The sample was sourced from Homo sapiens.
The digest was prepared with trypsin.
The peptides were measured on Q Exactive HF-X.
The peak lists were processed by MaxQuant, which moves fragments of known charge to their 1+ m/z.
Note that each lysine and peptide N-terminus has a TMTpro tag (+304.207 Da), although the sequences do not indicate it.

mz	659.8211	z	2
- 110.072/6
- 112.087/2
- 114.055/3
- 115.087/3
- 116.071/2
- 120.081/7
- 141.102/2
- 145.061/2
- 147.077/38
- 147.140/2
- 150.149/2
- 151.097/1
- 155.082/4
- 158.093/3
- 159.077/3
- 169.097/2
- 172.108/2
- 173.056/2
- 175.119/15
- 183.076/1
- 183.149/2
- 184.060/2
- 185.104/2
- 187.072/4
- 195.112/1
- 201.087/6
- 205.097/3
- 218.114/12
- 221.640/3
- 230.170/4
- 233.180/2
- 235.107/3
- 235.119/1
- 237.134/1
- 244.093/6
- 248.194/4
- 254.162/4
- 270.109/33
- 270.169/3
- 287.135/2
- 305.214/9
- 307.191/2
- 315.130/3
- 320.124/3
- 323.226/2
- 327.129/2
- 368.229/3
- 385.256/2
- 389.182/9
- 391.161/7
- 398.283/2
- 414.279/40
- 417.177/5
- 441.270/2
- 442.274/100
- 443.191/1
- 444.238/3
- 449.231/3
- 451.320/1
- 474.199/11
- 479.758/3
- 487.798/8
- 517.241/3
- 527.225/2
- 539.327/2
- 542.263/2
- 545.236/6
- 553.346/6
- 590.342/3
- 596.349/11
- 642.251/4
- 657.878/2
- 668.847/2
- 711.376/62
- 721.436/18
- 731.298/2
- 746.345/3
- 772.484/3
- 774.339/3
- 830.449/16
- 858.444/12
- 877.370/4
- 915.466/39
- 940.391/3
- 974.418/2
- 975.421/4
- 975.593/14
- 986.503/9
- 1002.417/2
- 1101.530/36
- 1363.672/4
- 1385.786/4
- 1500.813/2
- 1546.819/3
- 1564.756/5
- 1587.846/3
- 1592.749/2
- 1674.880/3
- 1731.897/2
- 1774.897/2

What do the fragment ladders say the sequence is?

The neutral mass is 1317.628 Da for the 2+ precursor at m/z 659.8211.

y series from the C-terminal end, starting value H2O + H+ (19.018):
y1 147.077: +128.059 = Q
y2 218.114: +71.037 = A
y? 877.370: +659.256 = a stretch of undetermined residues
The last y ion falls 441.26 short of MH+, which corresponds to H with the terminal +304.21

b ladder from the N-terminus, baseline proton = 1.007:
b1 442.274: +441.267 = H with the terminal +304.21
b2 539.327: +97.053 = P
b3 596.349: +57.022 = G
b4 711.376: +115.027 = D
b5 858.444: +147.068 = F
b6 915.466: +57.022 = G
b7 986.503: +71.037 = A
b8 1101.530: +115.027 = D
MH+ - H2O - last b ion: 199.09 = tentatively A + Q, order unknown

With a calculated mass of 1317.627 Da, HPGDFGADAQ is the matched peptide.

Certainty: 0.99
Assigned peaks: 442.274 b1+, 711.376 b4+, 414.279 a1+, 915.466 b6+, 147.077 y1+, 1101.530 b8+, 270.109 PGD internal, 830.449 a5+, 858.444 b5+, 218.114 y2+, 596.349 b3+, 474.199 PGDFG internal, 305.214 tag ion, 986.503 b7+, 391.161 DFGA internal, 120.081 immonium F, 110.072 immonium H, 201.087 y2-NH3+, 545.236 PGDFGA internal, 244.093 GAD internal, 417.177 PGDF internal, 187.072 AD internal, 155.082 PG internal, 877.370 y9+, 159.077 AD-CO internal, 205.097 FG internal, 315.130 y3-H2O+, 320.124 GDF internal, 449.231 b6-H2O++, 145.061 GD-CO internal, 542.263 b8-H2O++, 173.056 GD internal, 539.327 b2+, 443.191 y5-H2O+